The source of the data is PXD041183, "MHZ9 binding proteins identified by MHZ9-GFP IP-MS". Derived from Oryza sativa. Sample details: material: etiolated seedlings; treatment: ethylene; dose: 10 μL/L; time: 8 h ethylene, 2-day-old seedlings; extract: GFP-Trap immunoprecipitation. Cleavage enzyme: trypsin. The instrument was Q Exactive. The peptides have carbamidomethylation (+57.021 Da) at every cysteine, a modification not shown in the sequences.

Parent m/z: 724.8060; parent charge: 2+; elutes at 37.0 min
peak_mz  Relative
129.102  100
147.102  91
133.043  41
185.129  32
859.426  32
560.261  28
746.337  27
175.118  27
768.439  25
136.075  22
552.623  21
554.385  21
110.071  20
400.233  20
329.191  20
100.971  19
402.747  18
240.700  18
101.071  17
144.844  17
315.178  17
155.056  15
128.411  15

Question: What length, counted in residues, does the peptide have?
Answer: Residues: 13.

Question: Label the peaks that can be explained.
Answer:
immonium C(cam): 133.04
y7: 859.43
y5: 560.26
y6: 746.34
y1: 175.12
y4: 400.23
y3: 329.19
a2: 101.07

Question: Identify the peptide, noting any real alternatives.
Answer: GACDDALWCAPGR
Estimated confidence: 0.99

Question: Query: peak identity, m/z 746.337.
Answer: The peak at m/z 746.337 is the ion y6, which here means the last 6 residues (WCAPGR), charge 1+.

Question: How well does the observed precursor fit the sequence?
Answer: Calculated m/z 724.8059 implies an error of +0.1 ppm.

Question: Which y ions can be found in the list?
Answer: y1, y3, y4, y5, y6 and y7.